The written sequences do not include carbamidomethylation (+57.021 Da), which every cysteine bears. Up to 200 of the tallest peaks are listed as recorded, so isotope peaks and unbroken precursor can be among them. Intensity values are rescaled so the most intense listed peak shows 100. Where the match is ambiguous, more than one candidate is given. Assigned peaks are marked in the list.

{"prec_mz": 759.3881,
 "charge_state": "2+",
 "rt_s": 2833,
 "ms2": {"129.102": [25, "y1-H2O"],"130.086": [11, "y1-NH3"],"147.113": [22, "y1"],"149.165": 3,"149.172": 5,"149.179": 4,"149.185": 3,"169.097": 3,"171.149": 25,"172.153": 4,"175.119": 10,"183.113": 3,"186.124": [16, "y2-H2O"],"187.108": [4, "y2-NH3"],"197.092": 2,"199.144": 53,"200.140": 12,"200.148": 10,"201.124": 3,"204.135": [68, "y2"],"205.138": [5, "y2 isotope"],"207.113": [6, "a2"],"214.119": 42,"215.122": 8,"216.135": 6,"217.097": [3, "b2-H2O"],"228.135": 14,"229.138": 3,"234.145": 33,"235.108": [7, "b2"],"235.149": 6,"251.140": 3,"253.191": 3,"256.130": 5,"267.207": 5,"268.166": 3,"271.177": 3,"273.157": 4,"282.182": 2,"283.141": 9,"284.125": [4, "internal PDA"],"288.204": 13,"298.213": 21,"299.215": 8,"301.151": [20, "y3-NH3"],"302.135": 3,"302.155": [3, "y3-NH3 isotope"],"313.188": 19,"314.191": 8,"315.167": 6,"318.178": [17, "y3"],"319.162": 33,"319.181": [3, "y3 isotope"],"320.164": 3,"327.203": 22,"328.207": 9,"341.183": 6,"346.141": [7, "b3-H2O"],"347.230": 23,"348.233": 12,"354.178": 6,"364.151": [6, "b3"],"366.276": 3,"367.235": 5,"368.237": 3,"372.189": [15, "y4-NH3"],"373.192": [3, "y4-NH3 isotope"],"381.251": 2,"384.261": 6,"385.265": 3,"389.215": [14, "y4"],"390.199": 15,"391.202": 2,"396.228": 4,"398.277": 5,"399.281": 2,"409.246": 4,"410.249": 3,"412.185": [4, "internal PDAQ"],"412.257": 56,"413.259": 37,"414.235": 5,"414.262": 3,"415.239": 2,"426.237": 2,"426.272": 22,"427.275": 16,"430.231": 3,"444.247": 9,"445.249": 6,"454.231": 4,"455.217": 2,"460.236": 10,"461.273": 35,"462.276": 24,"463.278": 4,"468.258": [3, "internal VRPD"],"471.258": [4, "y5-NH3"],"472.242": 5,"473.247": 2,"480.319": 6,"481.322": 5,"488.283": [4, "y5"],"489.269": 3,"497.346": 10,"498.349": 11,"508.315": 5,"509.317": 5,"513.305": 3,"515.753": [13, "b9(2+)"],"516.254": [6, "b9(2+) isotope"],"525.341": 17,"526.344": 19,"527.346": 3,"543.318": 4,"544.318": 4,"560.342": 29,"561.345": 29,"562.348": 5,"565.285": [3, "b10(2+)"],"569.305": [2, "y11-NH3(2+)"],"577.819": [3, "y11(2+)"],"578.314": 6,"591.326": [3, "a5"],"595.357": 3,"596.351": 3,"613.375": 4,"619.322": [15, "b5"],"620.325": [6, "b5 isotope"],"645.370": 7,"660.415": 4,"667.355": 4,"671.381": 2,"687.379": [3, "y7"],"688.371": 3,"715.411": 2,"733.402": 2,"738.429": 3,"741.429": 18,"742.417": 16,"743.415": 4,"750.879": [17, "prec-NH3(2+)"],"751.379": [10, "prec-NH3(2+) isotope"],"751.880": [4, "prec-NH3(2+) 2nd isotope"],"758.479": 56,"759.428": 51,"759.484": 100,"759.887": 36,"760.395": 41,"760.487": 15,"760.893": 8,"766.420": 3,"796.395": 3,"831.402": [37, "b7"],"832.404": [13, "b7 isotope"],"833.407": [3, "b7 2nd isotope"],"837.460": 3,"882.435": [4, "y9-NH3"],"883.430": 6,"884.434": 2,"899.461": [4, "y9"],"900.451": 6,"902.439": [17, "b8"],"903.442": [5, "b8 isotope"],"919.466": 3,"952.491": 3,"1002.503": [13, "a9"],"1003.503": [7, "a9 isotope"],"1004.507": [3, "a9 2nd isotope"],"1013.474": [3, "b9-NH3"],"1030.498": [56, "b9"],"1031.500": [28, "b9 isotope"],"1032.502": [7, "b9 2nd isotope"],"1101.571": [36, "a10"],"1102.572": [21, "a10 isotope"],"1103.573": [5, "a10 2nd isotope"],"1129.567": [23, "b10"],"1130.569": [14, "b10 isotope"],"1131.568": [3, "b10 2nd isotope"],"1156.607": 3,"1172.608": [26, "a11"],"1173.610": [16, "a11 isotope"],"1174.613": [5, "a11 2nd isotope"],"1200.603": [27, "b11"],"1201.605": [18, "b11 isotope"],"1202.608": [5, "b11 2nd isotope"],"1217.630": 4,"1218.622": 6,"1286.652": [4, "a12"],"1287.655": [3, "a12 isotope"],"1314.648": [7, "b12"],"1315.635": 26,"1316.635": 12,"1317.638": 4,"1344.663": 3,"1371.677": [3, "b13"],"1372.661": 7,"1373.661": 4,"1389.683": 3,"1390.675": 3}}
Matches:
  FSEVRPDAQVANGK, probability 99%
PTMs: none
Monoisotopic mass: 1516.7634 Da
Explained intensity: 35%
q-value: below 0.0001
Protein match: Outer membrane protein, OMP85 family (HMPREF0397_1768, D5REY3)
Location: 172-185
Organism: Fusobacterium nucleatum
Order not fixed by the main ion series: F1-S2, V4-R5, P6-D7

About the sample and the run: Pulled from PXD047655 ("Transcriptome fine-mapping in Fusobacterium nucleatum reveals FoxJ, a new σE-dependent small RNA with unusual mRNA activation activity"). The specimen is from Fusobacterium nucleatum subsp. nucleatum ATCC 23726. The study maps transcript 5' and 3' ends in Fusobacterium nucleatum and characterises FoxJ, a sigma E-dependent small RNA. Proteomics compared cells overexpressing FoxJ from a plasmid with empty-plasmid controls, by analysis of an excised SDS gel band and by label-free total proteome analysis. Protease: trypsin. Data were collected with HCD fragmentation on Orbitrap Fusion.